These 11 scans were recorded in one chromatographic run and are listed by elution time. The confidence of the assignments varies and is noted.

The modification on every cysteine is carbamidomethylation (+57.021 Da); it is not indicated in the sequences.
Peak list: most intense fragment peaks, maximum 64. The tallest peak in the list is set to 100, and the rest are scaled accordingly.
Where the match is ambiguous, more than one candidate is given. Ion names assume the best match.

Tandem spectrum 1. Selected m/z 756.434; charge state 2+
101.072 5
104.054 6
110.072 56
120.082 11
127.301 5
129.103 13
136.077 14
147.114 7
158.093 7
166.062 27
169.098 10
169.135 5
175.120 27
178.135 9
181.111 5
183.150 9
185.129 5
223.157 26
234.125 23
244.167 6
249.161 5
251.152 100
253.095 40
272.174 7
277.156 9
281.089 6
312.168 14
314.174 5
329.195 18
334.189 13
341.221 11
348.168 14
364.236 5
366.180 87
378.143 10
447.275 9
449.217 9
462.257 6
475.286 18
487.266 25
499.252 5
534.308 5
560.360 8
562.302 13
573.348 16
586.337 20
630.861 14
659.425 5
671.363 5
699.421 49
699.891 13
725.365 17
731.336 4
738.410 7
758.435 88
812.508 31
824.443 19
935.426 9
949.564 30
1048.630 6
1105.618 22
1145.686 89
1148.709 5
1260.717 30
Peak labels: y_1 at 175.120, y_3 at 329.195, y_5 at 487.266, y_6 at 586.337, y_7 at 699.421, y_8 at 812.508, y_9 at 949.564, y_9(2+) at 475.286, y_10 at 1048.630, y_11 at 1145.686, y_11(2+) at 573.348, y_12 at 1260.717, y_12(2+) at 630.861, b_2 at 251.152, b_3 at 366.180, b_5 at 562.302, y_1-17 at 158.093, y_3-17 at 312.168, b_3-18 at 348.168, a_2 at 223.157, a_5 at 534.308, int(HD) at 253.095, int(PVH) at 334.189, int(HIL) at 364.236, int(PVHI) at 447.275, int(HDPV) at 449.217, int(PVHIL) at 560.360, int(PVHILV) at 659.425, imm. H at 110.072
Call: LHDPVHILVGTPGR at M+1 (99%)
Elemental formula: C68H111N21O18
Theoretical neutral mass: 1509.8416 Da
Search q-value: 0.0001
Precursor neutral mass: 1510.853 Da (M+1 peak)

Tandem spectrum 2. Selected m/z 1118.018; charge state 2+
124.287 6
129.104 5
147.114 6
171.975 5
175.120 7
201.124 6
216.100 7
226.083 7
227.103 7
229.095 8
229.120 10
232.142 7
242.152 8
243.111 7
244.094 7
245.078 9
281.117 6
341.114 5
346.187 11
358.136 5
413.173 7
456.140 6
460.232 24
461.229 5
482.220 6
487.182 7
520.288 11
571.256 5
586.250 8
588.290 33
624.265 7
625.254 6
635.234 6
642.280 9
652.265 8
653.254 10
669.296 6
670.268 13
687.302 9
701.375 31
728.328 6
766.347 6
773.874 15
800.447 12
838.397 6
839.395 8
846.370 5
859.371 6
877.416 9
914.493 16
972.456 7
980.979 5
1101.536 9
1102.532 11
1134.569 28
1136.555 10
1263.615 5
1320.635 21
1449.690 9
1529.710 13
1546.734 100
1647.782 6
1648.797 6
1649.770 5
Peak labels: y_1 at 175.120, y_2 at 232.142, y_3 at 346.187, y_4 at 460.232, y_5 at 588.290, y_6 at 701.375, y_7 at 800.447, y_8 at 914.493, y_10 at 1134.569, y_11 at 1263.615, y_12 at 1320.635, y_13 at 1449.690, y_14 at 1546.734, y_14(2+) at 773.874, y_15 at 1647.782, b_2 at 229.120, b_5 at 586.250, b_6 at 687.302, y_5-17 at 571.256, y_14-17 at 1529.710, b_6-18 at 669.296, b_6-17 at 670.268, b_7-18 at 766.347, a_2 at 201.124, int(NT) at 216.100, int(EN-18) at 226.083, int(PE) at 227.103, int(NN) at 229.095, int(LQ) at 242.152, int(QN) at 243.111, int(EN) at 244.094, int(DE) at 245.078, int(ENN) at 358.136, int(PEGE) at 413.173, y_15 13C at 1648.797
Call: LDENNTPEGEGYNVLQNNGR at M+2 (99%)
Elemental formula: C91H141N29O37
Theoretical neutral mass: 2232.0043 Da
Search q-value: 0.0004
Precursor neutral mass: 2234.021 Da (M+2 peak)

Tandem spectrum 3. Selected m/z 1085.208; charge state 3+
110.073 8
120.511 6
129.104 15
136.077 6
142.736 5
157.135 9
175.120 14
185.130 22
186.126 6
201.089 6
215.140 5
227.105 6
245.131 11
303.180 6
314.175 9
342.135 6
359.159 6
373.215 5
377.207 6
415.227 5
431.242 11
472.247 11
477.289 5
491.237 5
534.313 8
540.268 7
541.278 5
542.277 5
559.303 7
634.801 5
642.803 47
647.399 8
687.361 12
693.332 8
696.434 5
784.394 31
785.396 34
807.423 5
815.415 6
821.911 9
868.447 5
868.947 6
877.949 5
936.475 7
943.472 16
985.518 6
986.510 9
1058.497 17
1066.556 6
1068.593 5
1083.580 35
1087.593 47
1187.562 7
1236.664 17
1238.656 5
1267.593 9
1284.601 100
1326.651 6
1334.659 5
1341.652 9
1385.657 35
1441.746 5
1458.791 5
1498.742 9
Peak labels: y_1 at 175.120, y_2 at 303.180, y_3 at 431.242, y_4 at 559.303, y_5 at 687.361, y_6 at 815.415, y_7 at 943.472, y_8 at 1058.497, y_9 at 1187.562, y_10 at 1284.601, y_10(2+) at 642.803, y_11 at 1385.657, y_11(2+) at 693.332, y_12 at 1498.742, y_23(2+) at 1334.659, b_2 at 185.130, b_3 at 314.175, b_4 at 415.227, b_5 at 472.247, b_17(2+) at 877.949, y_4-17 at 542.277, y_10-17 at 1267.593, b_17-18(2+) at 868.947, a_2 at 157.135, int(GK) at 186.126, int(AE) at 201.089, int(LT) at 215.140, int(PE) at 227.105, int(PED) at 342.135, int(AETG) at 359.159
Call: IAETGIDETGKPLDSNLLTPEDQQQQQQR at M+1 (95%)
Elemental formula: C135H222N40O53
Theoretical neutral mass: 3251.5906 Da
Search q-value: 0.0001
Precursor neutral mass: 3252.602 Da (M+1 peak)

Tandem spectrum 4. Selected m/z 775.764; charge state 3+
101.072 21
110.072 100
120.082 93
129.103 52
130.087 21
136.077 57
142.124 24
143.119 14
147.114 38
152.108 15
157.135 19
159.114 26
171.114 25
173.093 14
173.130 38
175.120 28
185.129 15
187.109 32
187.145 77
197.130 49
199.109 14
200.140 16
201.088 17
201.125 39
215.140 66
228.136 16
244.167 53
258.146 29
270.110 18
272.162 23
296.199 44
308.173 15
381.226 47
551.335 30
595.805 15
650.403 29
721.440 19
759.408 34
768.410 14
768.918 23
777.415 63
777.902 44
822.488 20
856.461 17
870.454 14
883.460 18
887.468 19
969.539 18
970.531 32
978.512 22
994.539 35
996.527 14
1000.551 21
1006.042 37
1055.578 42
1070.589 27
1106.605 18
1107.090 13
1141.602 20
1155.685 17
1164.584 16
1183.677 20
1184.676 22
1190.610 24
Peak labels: y_1 at 147.114, y_2 at 244.167, y_3 at 381.226, y_5 at 551.335, y_6 at 650.403, y_7 at 721.440, y_8 at 822.488, y_10 at 994.539, y_11 at 1141.602, y_18(2+) at 970.531, y_19(2+) at 1006.042, y_20(2+) at 1055.578, b_2 at 215.140, b_9 at 969.539, b_10 at 1070.589, b_11 at 1183.677, y_1-18 at 129.103, y_1-17 at 130.087, b_2-18 at 197.130, b_3-18 at 296.199, a_2 at 187.145, a_11 at 1155.685, int(VA-28) at 143.119, int(VA) at 171.114, int(AT) at 173.093, int(TV-28) at 173.130, int(TV) at 201.125, int(TVA) at 272.162, int(AVH) at 308.173, imm. H at 110.072, imm. F at 120.082, b_11 13C at 1184.676
Call: LTVATTRPETIFGDTAVAVHPK at M+1 (99%)
Elemental formula: C104H170N28O32
Theoretical neutral mass: 2323.2536 Da
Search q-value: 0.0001
Precursor neutral mass: 2324.270 Da (M+1 peak)

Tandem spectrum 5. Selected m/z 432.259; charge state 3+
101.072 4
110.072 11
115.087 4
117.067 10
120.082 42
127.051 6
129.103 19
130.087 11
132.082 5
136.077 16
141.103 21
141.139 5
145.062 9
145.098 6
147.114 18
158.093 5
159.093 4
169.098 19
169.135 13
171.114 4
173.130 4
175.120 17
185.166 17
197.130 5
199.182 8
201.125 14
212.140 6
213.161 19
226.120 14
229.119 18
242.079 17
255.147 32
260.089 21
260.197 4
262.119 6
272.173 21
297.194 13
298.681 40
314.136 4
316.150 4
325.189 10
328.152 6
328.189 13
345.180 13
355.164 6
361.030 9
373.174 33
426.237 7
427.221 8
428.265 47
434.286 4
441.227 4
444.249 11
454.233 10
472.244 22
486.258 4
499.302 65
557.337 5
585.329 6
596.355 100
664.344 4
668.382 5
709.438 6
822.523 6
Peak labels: y_1 at 175.120, y_2 at 272.173, y_4 at 428.265, y_5 at 499.302, y_6 at 596.355, y_6(2+) at 298.681, y_7 at 709.438, y_8 at 822.523, b_2 at 145.062, b_3 at 260.089, b_4 at 373.174, b_5 at 472.244, b_6 at 585.329, y_1-17 at 158.093, y_2-17 at 255.147, b_2-18 at 127.051, b_3-18 at 242.079, b_4-18 at 355.164, b_5-18 at 454.233, a_2 at 117.067, a_4 at 345.180, a_5 at 444.249, int(PA-28) at 141.103, int(PA) at 169.098, int(VP-28) at 169.135, int(LV-28) at 185.166, int(VP) at 197.130, int(DL-28) at 201.125, int(LV) at 213.161, int(PAG) at 226.120, int(DL) at 229.119, int(SDL) at 316.150, int(PAGV) at 325.189, int(DLV) at 328.189
Call: GSDLVIIPAGVPR at M+1 (99%)
Elemental formula: C58H100N16O17
Theoretical neutral mass: 1292.7452 Da
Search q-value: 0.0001
Precursor neutral mass: 1293.755 Da (M+1 peak)

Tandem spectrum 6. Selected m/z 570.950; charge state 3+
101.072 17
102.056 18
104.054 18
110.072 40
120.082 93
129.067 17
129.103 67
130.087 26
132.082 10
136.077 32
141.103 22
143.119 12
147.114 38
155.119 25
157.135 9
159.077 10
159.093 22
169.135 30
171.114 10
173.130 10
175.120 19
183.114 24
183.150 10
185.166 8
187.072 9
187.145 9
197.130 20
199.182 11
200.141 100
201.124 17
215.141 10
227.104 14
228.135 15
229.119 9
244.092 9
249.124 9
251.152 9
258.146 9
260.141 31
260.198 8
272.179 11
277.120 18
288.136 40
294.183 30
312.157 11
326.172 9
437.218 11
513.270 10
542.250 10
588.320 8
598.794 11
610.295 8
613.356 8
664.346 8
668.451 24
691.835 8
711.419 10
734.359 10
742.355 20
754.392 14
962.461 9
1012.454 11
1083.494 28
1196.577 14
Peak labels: y_1 at 147.114, y_8 at 1012.454, y_9 at 1083.494, y_9(2+) at 542.250, y_10 at 1196.577, y_10(2+) at 598.794, y_11(2+) at 691.835, y_12(2+) at 742.355, b_2 at 228.135, y_1-18 at 129.103, y_1-17 at 130.087, y_2-17 at 258.146, b_3-17 at 312.157, a_2 at 200.141, imm. Q at 101.072, imm. W at 159.093
Call: NITWIAECIAQNQK + a sodium ion in place of a proton (+21.982 Da) (site open) (90%)
Precursor neutral mass: 1709.828 Da

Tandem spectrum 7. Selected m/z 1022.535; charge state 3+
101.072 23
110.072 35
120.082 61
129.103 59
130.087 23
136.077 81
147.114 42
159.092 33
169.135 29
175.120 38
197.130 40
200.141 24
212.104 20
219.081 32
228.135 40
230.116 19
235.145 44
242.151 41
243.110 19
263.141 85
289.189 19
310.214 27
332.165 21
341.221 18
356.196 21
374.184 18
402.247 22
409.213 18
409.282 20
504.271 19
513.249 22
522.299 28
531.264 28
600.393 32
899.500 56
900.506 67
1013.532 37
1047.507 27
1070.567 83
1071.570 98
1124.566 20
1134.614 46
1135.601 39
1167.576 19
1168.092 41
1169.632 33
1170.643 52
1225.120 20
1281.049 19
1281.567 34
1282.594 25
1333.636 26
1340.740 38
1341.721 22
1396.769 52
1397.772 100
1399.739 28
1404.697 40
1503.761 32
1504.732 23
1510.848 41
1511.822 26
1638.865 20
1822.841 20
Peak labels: y_1 at 147.114, y_4 at 504.271, y_10 at 1134.614, b_2 at 263.141, y_1-18 at 129.103, y_1-17 at 130.087, a_2 at 235.145, int(GAV) at 228.135, int(AVA) at 242.151, int(PSF) at 332.165, int(VIQ) at 341.221, int(IQN) at 356.196, imm. Q at 101.072, imm. H at 110.072, imm. F at 120.082, imm. Y at 136.077
Call: YVIQNLSSSGFLDAGAVAHPSFVSIEEVK at M+1 (55%)
Precursor neutral mass: 3064.583 Da (M+1 peak)

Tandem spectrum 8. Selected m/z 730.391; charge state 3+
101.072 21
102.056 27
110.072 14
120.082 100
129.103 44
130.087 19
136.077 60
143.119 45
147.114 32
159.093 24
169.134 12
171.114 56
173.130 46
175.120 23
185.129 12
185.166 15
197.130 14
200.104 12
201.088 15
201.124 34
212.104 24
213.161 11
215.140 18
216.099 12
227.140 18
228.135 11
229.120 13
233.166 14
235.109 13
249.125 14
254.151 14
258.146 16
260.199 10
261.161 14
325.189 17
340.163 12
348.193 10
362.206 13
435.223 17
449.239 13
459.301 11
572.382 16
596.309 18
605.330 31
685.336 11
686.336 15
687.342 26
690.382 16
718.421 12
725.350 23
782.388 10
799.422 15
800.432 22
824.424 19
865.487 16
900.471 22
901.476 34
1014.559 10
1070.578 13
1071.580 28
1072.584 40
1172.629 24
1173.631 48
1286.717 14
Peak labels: y_1 at 147.114, y_4 at 348.193, y_5 at 435.223, y_7 at 605.330, y_8 at 718.421, y_9 at 865.487, b_3 at 258.146, b_8 at 782.388, y_1-18 at 129.103, y_1-17 at 130.087, imm. Q at 101.072, imm. F at 120.082
Call: SGLANPNQPPSFLFLGLSGSGK at M+1 (90%)
Elemental formula: C99H154N26O30
Theoretical neutral mass: 2187.1324 Da
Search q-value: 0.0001
Precursor neutral mass: 2188.151 Da (M+1 peak)

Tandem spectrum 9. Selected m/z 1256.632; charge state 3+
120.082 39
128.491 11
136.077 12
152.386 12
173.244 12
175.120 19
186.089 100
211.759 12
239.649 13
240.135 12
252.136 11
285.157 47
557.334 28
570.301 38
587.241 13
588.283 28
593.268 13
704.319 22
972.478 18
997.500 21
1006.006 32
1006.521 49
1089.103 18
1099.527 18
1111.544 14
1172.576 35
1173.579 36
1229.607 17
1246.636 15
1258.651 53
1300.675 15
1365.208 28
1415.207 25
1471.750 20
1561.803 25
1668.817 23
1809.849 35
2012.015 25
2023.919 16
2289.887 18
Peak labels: y_5 at 570.301, y_18 at 2012.015, y_18(2+) at 1006.521, y_20(2+) at 1099.527, y_22(2+) at 1229.607, y_25(2+) at 1365.208, y_30(2+) at 1668.817, b_2 at 186.089, b_3 at 285.157, y_18-18(2+) at 997.500, imm. F at 120.082, imm. Y at 136.077
Call: ANVFTNYQTGTILFGEPATN[Deamidated]AQHSFFQLVHQGTK (35%) / ANVFTNYQTGTILFGEPATNAQ[Deamidated]HSFFQLVHQGTK (10%) / ANVFTNYQTGTILFGEPATNAQHSFFQ[Deamidated]LVHQGTK (5%)
Same sequence; the site is what is uncertain.
Precursor neutral mass: 3766.874 Da

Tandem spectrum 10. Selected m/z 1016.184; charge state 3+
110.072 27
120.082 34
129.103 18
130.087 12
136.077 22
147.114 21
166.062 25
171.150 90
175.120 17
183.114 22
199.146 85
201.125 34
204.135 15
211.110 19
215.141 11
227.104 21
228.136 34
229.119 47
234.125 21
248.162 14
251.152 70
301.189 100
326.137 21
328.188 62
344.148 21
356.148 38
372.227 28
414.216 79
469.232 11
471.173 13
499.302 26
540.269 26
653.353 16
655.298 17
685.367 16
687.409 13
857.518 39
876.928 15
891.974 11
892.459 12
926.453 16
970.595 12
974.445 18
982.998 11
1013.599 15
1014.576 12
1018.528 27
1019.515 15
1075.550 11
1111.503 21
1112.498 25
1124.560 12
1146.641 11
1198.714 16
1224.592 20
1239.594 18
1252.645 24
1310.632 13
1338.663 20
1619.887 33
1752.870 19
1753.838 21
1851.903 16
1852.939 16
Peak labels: y_1 at 175.120, y_4 at 499.302, y_6 at 685.367, y_8 at 974.445, y_9 at 1111.503, y_10 at 1224.592, y_15 at 1752.870, y_15(2+) at 876.928, y_16 at 1851.903, y_16(2+) at 926.453, y_17(2+) at 982.998, y_18(2+) at 1018.528, y_22(2+) at 1252.645, b_2 at 199.146, b_3 at 328.188, a_2 at 171.150, int(EVD-18) at 326.137, int(EVD) at 344.148, int(PEE) at 356.148, int(PEEI) at 469.232, int(DPEE) at 471.173, int(PEEIA) at 540.269, int(PEEIAI) at 653.353, imm. H at 110.072, y_9 13C at 1112.498
Call: VVEVDPEEIAIVAQDTIIHCEGEPINR at M+1 (99%)
Elemental formula: C131H213N35O46S
Theoretical neutral mass: 3044.5125 Da
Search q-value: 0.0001
Precursor neutral mass: 3045.530 Da (M+1 peak)

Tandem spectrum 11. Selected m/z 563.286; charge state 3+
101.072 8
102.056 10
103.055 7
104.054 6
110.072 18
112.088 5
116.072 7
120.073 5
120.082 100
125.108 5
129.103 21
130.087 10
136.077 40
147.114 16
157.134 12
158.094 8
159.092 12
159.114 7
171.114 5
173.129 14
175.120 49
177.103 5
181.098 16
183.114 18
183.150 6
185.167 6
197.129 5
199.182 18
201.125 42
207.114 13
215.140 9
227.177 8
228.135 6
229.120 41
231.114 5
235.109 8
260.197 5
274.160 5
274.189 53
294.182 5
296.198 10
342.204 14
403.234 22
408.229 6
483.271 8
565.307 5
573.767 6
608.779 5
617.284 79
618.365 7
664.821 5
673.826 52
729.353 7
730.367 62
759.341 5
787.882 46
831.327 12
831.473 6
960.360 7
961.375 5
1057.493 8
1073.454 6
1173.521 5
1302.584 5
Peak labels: y_1 at 175.120, y_2 at 274.189, y_3 at 403.234, y_10(2+) at 573.767, y_11(2+) at 617.284, y_12(2+) at 673.826, y_13(2+) at 730.367, y_14(2+) at 787.882, b_2 at 229.120, b_3 at 342.204, y_1-17 at 158.094, y_12-18(2+) at 664.821, a_2 at 201.125, int(LI-28) at 199.182, int(SF-28) at 207.114, int(LI) at 227.177, int(SF) at 235.109, imm. E at 102.056, imm. R-17 at 112.088, imm. F at 120.082
Call: LDLISFFTGGPDEVR with a sodium ion in place of a proton (+21.982 Da) (unlocalised) (90%)
Precursor neutral mass: 1686.836 Da

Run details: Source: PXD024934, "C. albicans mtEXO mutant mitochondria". The material is from Candida albicans. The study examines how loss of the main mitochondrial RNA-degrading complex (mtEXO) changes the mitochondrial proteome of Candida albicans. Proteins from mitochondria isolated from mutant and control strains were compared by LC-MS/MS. Experimental condition: material: isolated mitochondria; extract: FASP trypsin digest. enzyme=trypsin. The fragmentation method was HCD, and the measurements were made on LTQ Orbitrap Elite.